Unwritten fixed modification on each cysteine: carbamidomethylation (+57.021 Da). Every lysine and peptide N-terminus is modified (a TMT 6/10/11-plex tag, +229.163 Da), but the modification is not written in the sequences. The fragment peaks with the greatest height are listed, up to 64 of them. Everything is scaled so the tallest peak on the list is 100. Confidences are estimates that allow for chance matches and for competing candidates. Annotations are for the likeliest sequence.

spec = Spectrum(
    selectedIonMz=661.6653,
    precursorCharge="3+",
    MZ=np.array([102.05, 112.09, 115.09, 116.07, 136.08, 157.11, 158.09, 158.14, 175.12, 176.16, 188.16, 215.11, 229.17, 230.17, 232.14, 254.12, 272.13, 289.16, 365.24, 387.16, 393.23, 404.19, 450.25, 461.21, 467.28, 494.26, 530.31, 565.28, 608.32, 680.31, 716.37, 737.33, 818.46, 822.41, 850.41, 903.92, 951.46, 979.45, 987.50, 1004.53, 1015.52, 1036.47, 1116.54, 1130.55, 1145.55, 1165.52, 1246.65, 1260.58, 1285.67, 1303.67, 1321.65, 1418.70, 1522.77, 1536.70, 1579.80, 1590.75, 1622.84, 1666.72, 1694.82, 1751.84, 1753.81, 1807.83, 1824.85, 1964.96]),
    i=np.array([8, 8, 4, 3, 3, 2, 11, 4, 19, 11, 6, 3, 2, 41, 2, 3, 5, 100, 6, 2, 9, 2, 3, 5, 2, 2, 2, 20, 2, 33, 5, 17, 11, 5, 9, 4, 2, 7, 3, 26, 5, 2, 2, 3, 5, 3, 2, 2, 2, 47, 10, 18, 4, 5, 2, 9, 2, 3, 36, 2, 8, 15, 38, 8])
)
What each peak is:
175.12  y1
232.14  y2
289.16  y3
404.19  y4
461.21  y5
818.46  y6
1004.53  y8
1246.65  y10
1303.67  y11
1418.70  y12
1590.75  y14
393.23  b1
450.25  b2
565.28  b3
680.31  b4
737.33  b5
850.41  b6
979.45  b7
1036.47  b8
1165.52  b9
1522.77  b10
1579.80  b11
1694.82  b12
1751.84  b13
157.11  y1-H2O
158.09  y1-NH3
215.11  y2-NH3
272.13  y3-NH3
387.16  y4-NH3
987.50  y8-NH3
494.26  y8-NH3^2
1116.54  y9-NH3
1285.67  y11-H2O
365.24  a1
822.41  a6
951.46  a7
530.31  internal KGD
102.05  imm. E
112.09  imm. R-NH3
136.08  imm. Y
230.17  cleaved tag
Proposed peptide: YGDDGLEGEKGDGGR
Confidence: firm
Modifications: only the fixed ones | Elemental formula: C77[13C]8H133N21[15N]2O31 | Intensity explained: 77% | From protein: Uncharacterized protein (NEMVEDRAFT_v1g222512, A7T5A0) | Location: 176-190 | Precursor neutral mass: 1981.974 Da | Residues the ladder does not order: none

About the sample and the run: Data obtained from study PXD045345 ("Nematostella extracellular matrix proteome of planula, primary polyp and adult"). The sample was prepared from Nematostella vectensis. The sample: material: decellularized mesoglea (extracellular matrix). Protease: trypsin. Data were collected on Q Exactive.